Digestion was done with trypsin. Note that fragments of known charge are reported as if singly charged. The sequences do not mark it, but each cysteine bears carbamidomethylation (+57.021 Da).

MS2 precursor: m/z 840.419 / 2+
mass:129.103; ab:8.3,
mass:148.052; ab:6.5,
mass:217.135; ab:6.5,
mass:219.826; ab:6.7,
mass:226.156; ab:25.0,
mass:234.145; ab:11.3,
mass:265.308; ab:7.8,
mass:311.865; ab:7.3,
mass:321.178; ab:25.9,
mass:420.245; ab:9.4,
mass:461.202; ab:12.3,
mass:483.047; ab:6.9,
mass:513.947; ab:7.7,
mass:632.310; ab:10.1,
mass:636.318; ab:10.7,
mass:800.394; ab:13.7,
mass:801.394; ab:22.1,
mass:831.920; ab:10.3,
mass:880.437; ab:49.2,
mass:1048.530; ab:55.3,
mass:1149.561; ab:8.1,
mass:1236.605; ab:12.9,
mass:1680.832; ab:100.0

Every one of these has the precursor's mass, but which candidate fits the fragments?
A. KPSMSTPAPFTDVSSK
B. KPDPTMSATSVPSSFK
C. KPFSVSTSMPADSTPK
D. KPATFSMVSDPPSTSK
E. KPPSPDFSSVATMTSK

A, which is KPSMSTPAPFTDVSSK.

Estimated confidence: confident
Assigned peaks:
ion	m/z
y2	234.145
y3	321.178
y4	420.245
y6	636.318
y8	880.437
y10	1048.530
y11	1149.561
y12	1236.605
b2	226.156
b6	632.310
b8	800.394
y1-H2O	129.103
precursor-NH3^2	831.920
internal PFTD	461.202